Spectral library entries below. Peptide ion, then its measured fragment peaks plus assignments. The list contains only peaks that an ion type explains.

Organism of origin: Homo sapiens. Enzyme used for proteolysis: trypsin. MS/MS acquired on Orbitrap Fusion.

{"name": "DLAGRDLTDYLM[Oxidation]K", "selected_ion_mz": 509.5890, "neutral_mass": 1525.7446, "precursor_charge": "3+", "ms2": {"129.101": [8, "y(1)-H2O"],"136.075": [4, "immonium Y"],"147.112": [4, "y(1)"],"201.122": [100, "a(2)"],"229.117": [21, "b(2)"],"294.148": [12, "y(2)"],"407.234": [2, "y(3)"],"506.295": [4, "y(4)-CH4SO"],"513.276": [2, "b(5)"],"570.295": [9, "y(4)"],"621.326": [3, "y(5)-CH4SO"],"628.300": [3, "b(6)"],"640.823": [3, "y(11)-H2O(2+)"],"641.311": [3, "y(11)-NH3(2+)"],"685.324": [3, "y(5)"],"1163.604": [13, "y(10)-CH4SO"],"1227.611": [19, "y(10)"],"1298.648": [85, "y(11)"]}}
Est. probability: 99%

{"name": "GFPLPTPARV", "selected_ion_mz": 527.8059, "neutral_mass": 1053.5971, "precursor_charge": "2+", "ms2": {"120.081": [1, "immonium F"],"177.102": [4, "a(2)"],"183.149": [12, "int PL-CO"],"199.107": [2, "int PT"],"205.096": [2, "b(2)"],"211.144": [8, "int PL"],"302.150": [8, "b(3)"],"387.239": [2, "a(4)"],"415.234": [1, "b(4)"],"442.277": [6, "y(4)"],"543.324": [2, "y(5)"],"622.368": [3, "y(6)-H2O"],"640.375": [100, "y(6)"],"753.462": [8, "y(7)"],"850.510": [22, "y(8)"]}}
Est. probability: 99%